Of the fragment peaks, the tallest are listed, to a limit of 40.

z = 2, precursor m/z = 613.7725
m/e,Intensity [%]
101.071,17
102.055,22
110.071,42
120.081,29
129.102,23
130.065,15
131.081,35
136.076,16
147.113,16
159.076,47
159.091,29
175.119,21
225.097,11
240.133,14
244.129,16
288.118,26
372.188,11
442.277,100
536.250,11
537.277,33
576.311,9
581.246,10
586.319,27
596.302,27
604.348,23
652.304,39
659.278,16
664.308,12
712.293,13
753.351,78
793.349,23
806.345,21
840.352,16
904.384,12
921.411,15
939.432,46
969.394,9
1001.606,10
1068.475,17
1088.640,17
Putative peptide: GSLEQMM[+15.9949]MQR
Confidence: uncertain, 45%
Other contenders: GSLEQMMM[+15.9949]QR [uncertain, 40%]; something else [outside chance, 15%]
Localization is not certain.
Peak identities for the first candidate:
175.119 → y(1) +R
712.293 → y(5)
840.352 → y(6) +Q
969.394 → y(7) +E
240.133 → b(3)-H2O
101.071 → immonium Q
102.055 → immonium E
Probably co-isolated: ESHAAYFLQEQEMTR/3 at m/z 613.95, with y(4) 536.250, b(6) 659.278, y(5) 664.308, y(6) 793.349, b(7) 806.345, y(7) 921.411

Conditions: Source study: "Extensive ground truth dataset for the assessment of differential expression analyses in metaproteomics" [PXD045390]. Proteins were digested with trypsin. The measurements used Orbitrap Exploris 480 as the mass spectrometer and HCD for fragmentation.